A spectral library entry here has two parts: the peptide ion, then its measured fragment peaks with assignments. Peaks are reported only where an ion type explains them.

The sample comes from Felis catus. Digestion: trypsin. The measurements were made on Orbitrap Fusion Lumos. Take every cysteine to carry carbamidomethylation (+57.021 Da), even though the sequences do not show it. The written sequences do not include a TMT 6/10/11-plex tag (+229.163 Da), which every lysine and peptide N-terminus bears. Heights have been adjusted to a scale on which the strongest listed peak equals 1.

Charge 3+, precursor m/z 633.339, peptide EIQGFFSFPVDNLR
101.0705  0.12 = imm Q
120.0802  1.00 = imm F
175.1183  0.12 = y(1)
230.1692  0.39 = tag ion
312.1539  0.08 = internal PVD
357.2017  0.16 = y(6)^2
402.2451  0.12 = y(3)
472.2943  0.07 = b(2)
517.2719  0.06 = y(4)
600.3538  0.12 = b(3)
657.3751  0.32 = b(4)
713.3918  0.42 = y(6)
804.4438  0.19 = b(5)
860.4620  0.07 = y(7)
947.4899  0.11 = y(8)
1020.5258  0.07 = b(7)-18
Confidence: 0.98